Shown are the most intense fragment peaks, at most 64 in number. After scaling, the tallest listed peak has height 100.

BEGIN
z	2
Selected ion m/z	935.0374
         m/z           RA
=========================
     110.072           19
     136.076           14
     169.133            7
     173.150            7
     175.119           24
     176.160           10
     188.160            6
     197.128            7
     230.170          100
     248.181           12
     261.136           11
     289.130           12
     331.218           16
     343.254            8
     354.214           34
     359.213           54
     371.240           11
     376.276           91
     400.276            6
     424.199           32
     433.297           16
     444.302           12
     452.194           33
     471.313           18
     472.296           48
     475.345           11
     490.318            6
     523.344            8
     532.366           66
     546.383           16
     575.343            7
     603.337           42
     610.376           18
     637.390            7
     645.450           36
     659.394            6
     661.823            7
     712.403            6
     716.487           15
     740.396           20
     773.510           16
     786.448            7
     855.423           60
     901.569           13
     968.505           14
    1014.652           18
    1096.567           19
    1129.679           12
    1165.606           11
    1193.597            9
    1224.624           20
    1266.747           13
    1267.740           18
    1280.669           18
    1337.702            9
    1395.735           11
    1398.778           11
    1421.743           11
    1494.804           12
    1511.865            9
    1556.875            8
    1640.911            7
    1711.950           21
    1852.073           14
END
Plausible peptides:
  (+229.16)-ELMHDLQQIGVK(+229.16) (confident)
Modifications: a TMT 6/10/11-plex tag on the N-terminus and a TMT 6/10/11-plex tag on K12
Monoisotopic mass: 1868.0595 Da
Precursor error: +0.4 ppm
Share of listed intensity explained: 60%
Bond coverage: 11 of 11
Residues whose order the peaks leave open: none
Fragment matches: 110.072: imm. H, 230.170: cleaved tag, 331.218: a(1), 359.213: b(1), 376.276: y(1), 444.302: a(2), 472.296: b(2), 475.345: y(2), 532.366: y(3), 575.343: a(3), 603.337: b(3), 645.450: y(4), 712.403: a(4), 740.396: b(4), 773.510: y(5), 855.423: b(5), 901.569: y(6), 968.505: b(6), 1014.652: y(7), 1096.567: b(7), 1129.679: y(8), 1224.624: b(8), 1266.747: y(9), 1267.740: y(9) iso1, 1337.702: b(9)

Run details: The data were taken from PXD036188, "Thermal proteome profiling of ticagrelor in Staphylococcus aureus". The sample analysed here came from Staphylococcus aureus. Experimental condition: tmt mix: ticagrelor doses and temperatures (2D thermal proteome profiling). Proteins were digested with trypsin. Mass spectrometer used: Q Exactive.